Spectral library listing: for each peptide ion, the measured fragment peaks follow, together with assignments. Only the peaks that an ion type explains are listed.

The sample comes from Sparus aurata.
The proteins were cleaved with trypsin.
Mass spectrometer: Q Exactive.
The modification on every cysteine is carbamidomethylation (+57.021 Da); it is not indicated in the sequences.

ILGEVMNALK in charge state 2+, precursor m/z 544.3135
mass=84.045; int=738; ann=imm E-H2O
mass=84.081; int=1089; ann=imm K-NH3
mass=86.097; int=9999; ann=imm L/I
mass=87.055; int=205; ann=imm N
mass=102.055; int=547; ann=imm E
mass=104.053; int=572; ann=imm M
mass=129.102; int=1506; ann=y1-H2O
mass=130.086; int=518; ann=y1-NH3
mass=147.112; int=810; ann=y1
mass=199.179; int=2076; ann=a2
mass=227.174; int=600; ann=b2
mass=260.196; int=217; ann=y2
mass=284.195; int=718; ann=b3
mass=861.443; int=700; ann=y8
mass=974.531; int=229; ann=y9
P(correct): 98%